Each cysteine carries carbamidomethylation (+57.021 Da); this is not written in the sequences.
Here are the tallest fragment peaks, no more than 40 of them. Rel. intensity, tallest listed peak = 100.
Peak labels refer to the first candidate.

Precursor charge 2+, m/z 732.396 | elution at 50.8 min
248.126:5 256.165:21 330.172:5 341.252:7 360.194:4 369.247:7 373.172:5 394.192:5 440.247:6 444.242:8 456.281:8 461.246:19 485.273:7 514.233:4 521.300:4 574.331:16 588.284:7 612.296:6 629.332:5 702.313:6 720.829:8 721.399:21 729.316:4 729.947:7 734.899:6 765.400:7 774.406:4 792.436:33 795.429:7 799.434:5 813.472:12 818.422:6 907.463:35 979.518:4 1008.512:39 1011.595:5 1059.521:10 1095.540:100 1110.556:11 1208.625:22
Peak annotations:
| m/z | ion |
|---|---|
| 1095.540 | y10 |
| 1008.512 | y9 |
| 907.463 | y8 |
| 792.436 | y7 |
| 1208.625 | y11 |
| 256.165 | b3 |
| 721.399 | y6 |
| 461.246 | y4 |
| 574.331 | y5 |
| 456.281 | b5 |
| 369.247 | b4 |
| 341.252 | a4 |
| 360.194 | y3 |
Candidate: AAILSTDAFLTNAR
Reliability: very high
PTMs: none
Chemical formula: C64H106N18O21
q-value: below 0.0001
Precursor neutral mass: 1462.777 Da

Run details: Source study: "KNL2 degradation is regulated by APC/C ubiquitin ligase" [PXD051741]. organism=Arabidopsis thaliana. Cleavage enzyme: trypsin. For these measurements the instrument was maXis.